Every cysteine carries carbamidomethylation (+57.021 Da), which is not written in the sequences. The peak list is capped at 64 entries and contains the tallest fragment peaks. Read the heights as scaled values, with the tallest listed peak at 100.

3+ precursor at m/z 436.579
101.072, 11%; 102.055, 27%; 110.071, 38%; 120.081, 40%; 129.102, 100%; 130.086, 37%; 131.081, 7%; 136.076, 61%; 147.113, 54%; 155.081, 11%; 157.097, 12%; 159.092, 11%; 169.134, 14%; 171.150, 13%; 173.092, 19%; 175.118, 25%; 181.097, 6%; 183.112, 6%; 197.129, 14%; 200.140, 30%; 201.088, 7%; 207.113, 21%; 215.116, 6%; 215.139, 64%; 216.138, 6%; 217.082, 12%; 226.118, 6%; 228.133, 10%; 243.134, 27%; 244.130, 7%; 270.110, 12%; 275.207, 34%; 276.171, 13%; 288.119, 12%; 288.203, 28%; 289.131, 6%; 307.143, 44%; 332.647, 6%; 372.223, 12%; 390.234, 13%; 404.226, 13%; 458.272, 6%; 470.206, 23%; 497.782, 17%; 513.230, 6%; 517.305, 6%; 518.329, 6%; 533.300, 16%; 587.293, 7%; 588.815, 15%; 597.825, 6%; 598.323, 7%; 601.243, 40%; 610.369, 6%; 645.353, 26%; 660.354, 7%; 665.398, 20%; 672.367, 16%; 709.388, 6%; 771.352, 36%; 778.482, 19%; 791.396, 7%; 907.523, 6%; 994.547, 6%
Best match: LEASELFKDKK (probable)
Modifications: none; Formula: C59H98N14O19; Cleavages seen: 10 of 10; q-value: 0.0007; Order not fixed by the main ion series: none
Annotation:
m/z 102.06: imm E
m/z 120.08: imm F
m/z 129.10: y1-H2O+
m/z 130.09: y1-NH3+
m/z 147.11: y1+
m/z 215.14: a2+
m/z 243.13: b2+
m/z 270.11: internal EAS-H2O
m/z 275.21: y2+
m/z 288.12: internal EAS
m/z 372.22: y3-H2O+
m/z 390.23: y3+
m/z 497.78: y8++
m/z 518.33: y4+
m/z 533.30: y9++
m/z 588.82: y10-H2O++
m/z 597.83: y10++
m/z 598.32: y10++ M+1
m/z 665.40: y5+
m/z 778.48: y6+
m/z 907.52: y7+

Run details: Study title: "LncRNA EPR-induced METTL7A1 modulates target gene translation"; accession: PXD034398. Sample origin: Mus musculus. Enzyme: trypsin. Instrument used: Q Exactive.